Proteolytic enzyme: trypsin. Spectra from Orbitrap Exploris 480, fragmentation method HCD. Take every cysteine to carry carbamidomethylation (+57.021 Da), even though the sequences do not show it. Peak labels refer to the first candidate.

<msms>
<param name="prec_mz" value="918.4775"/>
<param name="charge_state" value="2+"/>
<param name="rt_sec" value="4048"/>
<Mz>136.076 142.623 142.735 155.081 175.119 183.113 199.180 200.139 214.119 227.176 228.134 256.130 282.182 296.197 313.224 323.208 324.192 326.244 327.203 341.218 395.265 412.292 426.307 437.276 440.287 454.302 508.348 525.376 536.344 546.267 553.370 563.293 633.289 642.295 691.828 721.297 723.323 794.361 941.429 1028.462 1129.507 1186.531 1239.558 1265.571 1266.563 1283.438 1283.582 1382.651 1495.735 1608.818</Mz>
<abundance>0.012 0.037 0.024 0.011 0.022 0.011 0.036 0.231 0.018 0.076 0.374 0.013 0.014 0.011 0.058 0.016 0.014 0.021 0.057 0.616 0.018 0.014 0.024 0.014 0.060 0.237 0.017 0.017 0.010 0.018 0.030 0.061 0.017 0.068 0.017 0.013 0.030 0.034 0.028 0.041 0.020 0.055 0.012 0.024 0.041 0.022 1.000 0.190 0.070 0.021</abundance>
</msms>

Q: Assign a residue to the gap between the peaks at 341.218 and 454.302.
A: gap=113.084; residue=leucine or isoleucine (L/I); residue mass=113.084

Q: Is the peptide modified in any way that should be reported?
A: No, none.

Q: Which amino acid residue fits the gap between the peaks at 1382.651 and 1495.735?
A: Observed difference: 113.084. Matching residue: leucine or isoleucine (L/I). Residue mass: 113.084.

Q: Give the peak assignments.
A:
mz,ion
136.076,imm Y
155.081,internal PG
175.119,y1
199.180,internal IL-CO
200.139,a2
227.176,internal IL
228.134,b2
256.130,internal PGT
313.224,a3
323.208,b3-H2O
324.192,b3-NH3
326.244,internal LIV
341.218,b3
426.307,a4
437.276,b4-NH3
454.302,b4
525.376,a5
536.344,b5-NH3
546.267,y5-NH3
553.370,b5
563.293,y5
633.289,y12-H2O++
642.295,y12++
691.828,y13++
723.323,y6
794.361,y7
941.429,y8
1028.462,y9
1129.507,y10
1186.531,y11
1265.571,y12-H2O
1266.563,y12-NH3
1283.582,y12
1382.651,y13
1495.735,y14
1608.818,y15

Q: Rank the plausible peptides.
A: NILIVPGTSFACPGYAR [0.99]

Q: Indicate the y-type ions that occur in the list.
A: y1, y5, y6, y7, y8, y9, y10, y11, y12, y13, y14 and y15.

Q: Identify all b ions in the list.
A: b2, b3, b4 and b5.

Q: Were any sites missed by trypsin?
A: Zero.

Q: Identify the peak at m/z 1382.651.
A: That peak, m/z 1382.651, is y13: the last 13 residues (VPGTSFACPGYAR), charge 1+.